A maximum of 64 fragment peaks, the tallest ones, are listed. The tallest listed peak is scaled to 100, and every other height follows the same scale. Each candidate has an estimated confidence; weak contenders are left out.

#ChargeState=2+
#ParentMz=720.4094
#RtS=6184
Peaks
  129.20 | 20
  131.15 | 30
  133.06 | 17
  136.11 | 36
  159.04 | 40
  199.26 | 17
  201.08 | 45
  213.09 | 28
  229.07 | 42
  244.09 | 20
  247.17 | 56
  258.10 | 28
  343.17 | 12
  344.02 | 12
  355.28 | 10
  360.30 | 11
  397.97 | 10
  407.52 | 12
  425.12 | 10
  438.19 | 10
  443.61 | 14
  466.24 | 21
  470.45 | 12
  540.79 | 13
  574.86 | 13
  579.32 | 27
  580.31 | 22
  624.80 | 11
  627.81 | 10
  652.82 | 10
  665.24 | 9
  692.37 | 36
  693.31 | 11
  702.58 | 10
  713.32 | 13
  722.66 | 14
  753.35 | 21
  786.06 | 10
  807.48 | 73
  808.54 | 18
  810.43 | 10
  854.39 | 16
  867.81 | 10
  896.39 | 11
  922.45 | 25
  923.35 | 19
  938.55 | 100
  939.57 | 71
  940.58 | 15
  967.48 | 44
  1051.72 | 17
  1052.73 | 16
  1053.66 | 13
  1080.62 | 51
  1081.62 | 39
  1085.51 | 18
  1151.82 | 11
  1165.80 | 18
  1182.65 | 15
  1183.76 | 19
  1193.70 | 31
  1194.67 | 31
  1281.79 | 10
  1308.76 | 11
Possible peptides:
* SAVEDPRVLLLDL	99%
PTMs: none
Calculated mass: 1438.8031 Da
Mass error: +0.8 ppm
Bonds covered: 8 of 12
Residues the ladder does not order: S1-A2, E4-D5, P6-V8
Explained peaks: 131.15 (a2) | 159.04 (b2) | 247.17 (y2) | 258.10 (b3) | 360.30 (y3) | 540.79 (b10++) | 854.39 (b8) | 938.55 (y8) | 939.57 (y8 isotope) | 967.48 (b9) | 1080.62 (b10) | 1081.62 (b10 isotope) | 1182.65 (y10) | 1193.70 (b11) | 1281.79 (y11) | 1308.76 (b12)

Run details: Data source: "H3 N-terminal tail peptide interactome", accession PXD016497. The sample under study is from Xenopus laevis. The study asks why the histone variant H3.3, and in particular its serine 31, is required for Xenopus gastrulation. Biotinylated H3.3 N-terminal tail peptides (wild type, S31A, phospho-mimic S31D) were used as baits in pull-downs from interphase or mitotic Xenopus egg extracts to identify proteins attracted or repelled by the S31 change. Experimental condition: material: egg extract; extract: biotinylated H3.3 N-terminal tail peptide pull-down, streptavidin beads. Digestion protease: trypsin. Precursors were fragmented using HCD; instrument: Orbitrap Fusion. The fragment scans are low resolution (about ±0.5 m/z).